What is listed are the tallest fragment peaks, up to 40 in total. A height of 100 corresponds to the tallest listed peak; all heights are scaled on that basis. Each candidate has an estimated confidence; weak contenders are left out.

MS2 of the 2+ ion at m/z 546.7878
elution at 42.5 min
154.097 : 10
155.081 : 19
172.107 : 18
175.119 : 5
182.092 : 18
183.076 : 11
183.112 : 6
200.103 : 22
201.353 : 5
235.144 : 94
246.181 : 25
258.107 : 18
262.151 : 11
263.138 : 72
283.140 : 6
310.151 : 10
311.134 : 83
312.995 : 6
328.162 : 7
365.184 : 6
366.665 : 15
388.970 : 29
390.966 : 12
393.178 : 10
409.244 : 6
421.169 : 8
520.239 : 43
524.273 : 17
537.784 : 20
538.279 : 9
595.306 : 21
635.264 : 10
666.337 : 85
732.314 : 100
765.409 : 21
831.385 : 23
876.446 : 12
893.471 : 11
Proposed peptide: QAQVAADYVK 0.99
PTMs: none
Precursor error: -0.1 ppm
Intensity explained: 65%
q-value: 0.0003
Order not shown by the fragments: Q1-A2, V9-K10
Peak identities:
154.097 : 10 <unknown>
155.081 : 19 <unknown>
172.107 : 18 <a2>
175.119 : 5 <unknown>
182.092 : 18 <b2-H2O>
183.076 : 11 <b2-NH3>
183.112 : 6 <unknown>
200.103 : 22 <b2>
201.353 : 5 <unknown>
235.144 : 94 <int(YV-CO)>
246.181 : 25 <y2>
258.107 : 18 <int(AAD)>
262.151 : 11 <unknown>
263.138 : 72 <int(YV)>
283.140 : 6 <unknown>
310.151 : 10 <b3-H2O>
311.134 : 83 <b3-NH3>
312.995 : 6 <unknown>
328.162 : 7 <b3>
365.184 : 6 <unknown>
366.665 : 15 <unknown>
388.970 : 29 <unknown>
390.966 : 12 <unknown>
393.178 : 10 <unknown>
409.244 : 6 <y3>
421.169 : 8 <int(AADY)>
520.239 : 43 <unknown>
524.273 : 17 <y4>
537.784 : 20 <prec-H2O(2+)>
538.279 : 9 <prec-NH3(2+)>
595.306 : 21 <y5>
635.264 : 10 <unknown>
666.337 : 85 <y6>
732.314 : 100 <unknown>
765.409 : 21 <y7>
831.385 : 23 <unknown>
876.446 : 12 <y8-NH3>
893.471 : 11 <y8>

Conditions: Digestion: trypsin. Instrument used: Q Exactive.